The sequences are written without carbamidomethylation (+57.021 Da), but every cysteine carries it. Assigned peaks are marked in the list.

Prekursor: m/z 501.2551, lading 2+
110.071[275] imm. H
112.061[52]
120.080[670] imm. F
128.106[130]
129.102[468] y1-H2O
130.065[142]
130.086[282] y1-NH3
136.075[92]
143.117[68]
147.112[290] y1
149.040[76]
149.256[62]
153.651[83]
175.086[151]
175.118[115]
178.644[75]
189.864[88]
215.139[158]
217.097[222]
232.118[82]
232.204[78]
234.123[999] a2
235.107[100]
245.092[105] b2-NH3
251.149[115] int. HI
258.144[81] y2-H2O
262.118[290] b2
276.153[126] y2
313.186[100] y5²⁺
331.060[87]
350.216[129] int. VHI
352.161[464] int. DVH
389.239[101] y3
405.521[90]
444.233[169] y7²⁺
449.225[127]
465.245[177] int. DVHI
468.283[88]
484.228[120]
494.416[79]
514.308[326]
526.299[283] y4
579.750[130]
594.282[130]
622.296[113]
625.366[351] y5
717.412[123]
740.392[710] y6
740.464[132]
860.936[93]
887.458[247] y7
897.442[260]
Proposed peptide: NFDVHIEK
Confidence: 0.99
Modifications: none
Calculated monoisotopic mass: 1000.4978 Da
Error: -2.1 ppm
Share of listed intensity explained: 64%
Bond coverage: 7 of 7
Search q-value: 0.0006
Source protein: C-terminal processing peptidase (Fjoh_2561, A5FGS8)
Organism: Flavobacterium johnsoniae
Order not fixed by the main ion series: none

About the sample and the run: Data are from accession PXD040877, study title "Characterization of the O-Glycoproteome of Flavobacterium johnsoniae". The sample derives from Flavobacterium johnsoniae UW101. The protein sample was treated with trypsin for digestion. Instrument | Orbitrap Fusion Lumos.